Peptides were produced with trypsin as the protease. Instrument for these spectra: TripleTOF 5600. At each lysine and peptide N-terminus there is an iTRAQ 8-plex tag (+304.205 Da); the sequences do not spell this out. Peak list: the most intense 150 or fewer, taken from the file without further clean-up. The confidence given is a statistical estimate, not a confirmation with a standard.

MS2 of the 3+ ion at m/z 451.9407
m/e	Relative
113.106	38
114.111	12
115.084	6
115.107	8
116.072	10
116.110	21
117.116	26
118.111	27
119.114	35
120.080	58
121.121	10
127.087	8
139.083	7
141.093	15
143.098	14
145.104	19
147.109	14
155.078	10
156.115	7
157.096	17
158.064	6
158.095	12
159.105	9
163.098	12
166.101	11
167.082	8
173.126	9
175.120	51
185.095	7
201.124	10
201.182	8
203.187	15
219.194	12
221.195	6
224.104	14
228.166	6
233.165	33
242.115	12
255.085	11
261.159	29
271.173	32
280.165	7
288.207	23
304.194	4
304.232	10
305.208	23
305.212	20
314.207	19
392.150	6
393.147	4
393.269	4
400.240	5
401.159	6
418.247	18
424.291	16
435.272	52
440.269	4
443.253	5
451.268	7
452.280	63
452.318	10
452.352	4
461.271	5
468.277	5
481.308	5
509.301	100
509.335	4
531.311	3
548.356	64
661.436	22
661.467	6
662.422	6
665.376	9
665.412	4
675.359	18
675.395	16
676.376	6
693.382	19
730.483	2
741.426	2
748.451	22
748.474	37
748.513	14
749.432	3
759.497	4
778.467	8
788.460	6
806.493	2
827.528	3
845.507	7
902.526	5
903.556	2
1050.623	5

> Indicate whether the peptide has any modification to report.
No, there is none to report.

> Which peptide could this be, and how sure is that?
FGPSIIFLR (confidence 99%)

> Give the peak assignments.
509.301: b2, 548.356: y4, 435.272: y3, 175.120: y1, 113.106: reporter ion, 748.474: y6, 119.114: reporter ion, 233.165: IF-CO internal, 271.173: y2-NH3, 261.159: IF internal, 118.111: reporter ion, 117.116: reporter ion, 288.207: y2, 661.436: y5, 116.110: reporter ion, 305.212: whole tag, 314.207: SII internal, 693.382: b4, 418.247: y3-NH3, 424.291: a1, 224.104: GPS-H2O internal, 114.111: reporter ion, 158.095: y1-NH3, 242.115: GPS internal, 201.124: SI internal, 121.121: reporter ion, 115.107: reporter ion, 788.460: b5-H2O, 481.308: a2, 827.528: y7-H2O

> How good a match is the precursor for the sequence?
The theoretical value, m/z 451.9447, yields a relative error of -8.9 ppm.

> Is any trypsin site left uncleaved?
No missed cleavages.

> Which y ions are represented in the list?
y1, y2, y3, y4, y5 and y6.